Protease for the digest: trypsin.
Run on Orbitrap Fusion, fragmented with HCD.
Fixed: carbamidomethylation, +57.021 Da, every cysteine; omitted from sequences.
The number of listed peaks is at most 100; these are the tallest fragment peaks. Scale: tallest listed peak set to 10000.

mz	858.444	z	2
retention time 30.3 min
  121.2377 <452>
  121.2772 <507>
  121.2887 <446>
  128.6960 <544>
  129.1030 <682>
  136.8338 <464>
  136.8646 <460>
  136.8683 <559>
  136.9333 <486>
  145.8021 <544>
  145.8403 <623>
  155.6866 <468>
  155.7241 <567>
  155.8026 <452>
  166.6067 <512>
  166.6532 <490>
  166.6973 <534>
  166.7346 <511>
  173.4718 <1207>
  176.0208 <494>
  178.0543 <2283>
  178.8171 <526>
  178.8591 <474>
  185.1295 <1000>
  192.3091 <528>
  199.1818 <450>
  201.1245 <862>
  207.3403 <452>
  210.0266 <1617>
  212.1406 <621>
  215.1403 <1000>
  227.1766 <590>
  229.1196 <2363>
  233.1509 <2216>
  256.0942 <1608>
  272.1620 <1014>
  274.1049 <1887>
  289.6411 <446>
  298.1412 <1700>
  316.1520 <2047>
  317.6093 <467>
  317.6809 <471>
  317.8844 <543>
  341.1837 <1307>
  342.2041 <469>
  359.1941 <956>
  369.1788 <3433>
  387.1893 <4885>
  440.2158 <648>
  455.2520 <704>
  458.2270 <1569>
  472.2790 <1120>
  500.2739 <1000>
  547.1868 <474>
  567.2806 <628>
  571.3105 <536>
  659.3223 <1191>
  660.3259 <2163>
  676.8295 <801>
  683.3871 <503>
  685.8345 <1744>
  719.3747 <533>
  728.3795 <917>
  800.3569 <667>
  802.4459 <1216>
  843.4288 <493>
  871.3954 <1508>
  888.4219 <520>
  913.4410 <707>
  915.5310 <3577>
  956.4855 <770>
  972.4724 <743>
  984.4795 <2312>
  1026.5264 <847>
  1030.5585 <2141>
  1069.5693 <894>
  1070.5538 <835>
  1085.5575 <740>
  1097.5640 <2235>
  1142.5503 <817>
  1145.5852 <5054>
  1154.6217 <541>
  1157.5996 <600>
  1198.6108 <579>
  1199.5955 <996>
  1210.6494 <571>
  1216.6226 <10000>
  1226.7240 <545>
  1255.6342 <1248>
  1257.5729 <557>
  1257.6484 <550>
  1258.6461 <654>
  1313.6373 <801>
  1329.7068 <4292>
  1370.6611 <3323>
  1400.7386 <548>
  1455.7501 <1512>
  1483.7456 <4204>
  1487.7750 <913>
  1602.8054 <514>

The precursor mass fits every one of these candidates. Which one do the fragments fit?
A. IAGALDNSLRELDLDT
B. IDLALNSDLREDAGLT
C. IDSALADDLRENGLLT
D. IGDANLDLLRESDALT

C, that is, IDSALADDLRENGLLT.

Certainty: 0.99
Matched peaks: 233.1509 is y2 | 802.4459 is y7 | 915.5310 is y8 | 1030.5585 is y9 | 1145.5852 is y10 | 1216.6226 is y11 | 1329.7068 is y12 | 1400.7386 is y13 | 1487.7750 is y14 | 1602.8054 is y15 | 229.1196 is b2 | 316.1520 is b3 | 387.1893 is b4 | 500.2739 is b5 | 571.3105 is b6 | 1070.5538 is b10 | 1199.5955 is b11 | 1313.6373 is b12 | 1370.6611 is b13 | 685.8345 is b13^2+ | 1483.7456 is b14 | 215.1403 is y2-18 | 1198.6108 is y11-18 | 298.1412 is b3-18 | 369.1788 is b4-18 | 676.8295 is b13-18^2+ | 201.1245 is a2 | 359.1941 is a4 | 472.2790 is a5 | 1455.7501 is a14 | 185.1295 is int AL | 199.1818 is int LL-28 | 227.1766 is int LL | 256.0942 is int DSA-18 | 272.1620 is int SAL | 274.1049 is int DSA